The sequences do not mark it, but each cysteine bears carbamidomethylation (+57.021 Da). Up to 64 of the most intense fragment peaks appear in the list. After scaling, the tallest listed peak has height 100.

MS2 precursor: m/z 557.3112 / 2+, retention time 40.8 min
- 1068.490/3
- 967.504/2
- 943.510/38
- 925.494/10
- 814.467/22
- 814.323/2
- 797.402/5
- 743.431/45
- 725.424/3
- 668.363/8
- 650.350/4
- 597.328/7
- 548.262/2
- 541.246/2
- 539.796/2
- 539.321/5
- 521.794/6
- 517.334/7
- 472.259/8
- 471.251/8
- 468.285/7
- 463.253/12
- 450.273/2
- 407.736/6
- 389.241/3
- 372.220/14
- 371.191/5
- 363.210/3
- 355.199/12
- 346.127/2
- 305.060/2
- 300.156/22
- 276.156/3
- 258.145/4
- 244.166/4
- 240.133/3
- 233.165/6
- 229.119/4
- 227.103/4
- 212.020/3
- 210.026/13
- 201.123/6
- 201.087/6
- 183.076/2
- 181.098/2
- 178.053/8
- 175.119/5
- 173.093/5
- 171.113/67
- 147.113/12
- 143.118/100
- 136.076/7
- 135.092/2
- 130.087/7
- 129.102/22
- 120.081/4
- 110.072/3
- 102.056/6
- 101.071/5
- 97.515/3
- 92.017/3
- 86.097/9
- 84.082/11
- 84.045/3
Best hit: AVENPTLELK 95%
Modified residues: none | Share of listed intensity explained: 60% | Bond coverage: 5 of 9
Marked peaks:
E-H2O immonium 84.05
K-NH3 immonium 84.08
L/I immonium 86.10
E immonium 102.06
y(1)-H2O 129.10
y(1)-NH3 130.09
a(2) 143.12
y(1) 147.11
b(2) 171.11
int VE-CO 201.12
int VE 229.12
b(3) 300.16
y(3) 389.24
y(7)++ 407.74
y(8)-H2O++ 463.25
y(8)++ 472.26
y(9)++ 521.79
y(7) 814.47
y(8)-H2O 925.49
y(8) 943.51
b(9) 967.50

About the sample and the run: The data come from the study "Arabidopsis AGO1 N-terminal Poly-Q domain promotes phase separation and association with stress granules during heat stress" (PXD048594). Organism: Arabidopsis thaliana. The enzyme used for digestion was trypsin. Note that the instrument was Q Exactive Plus.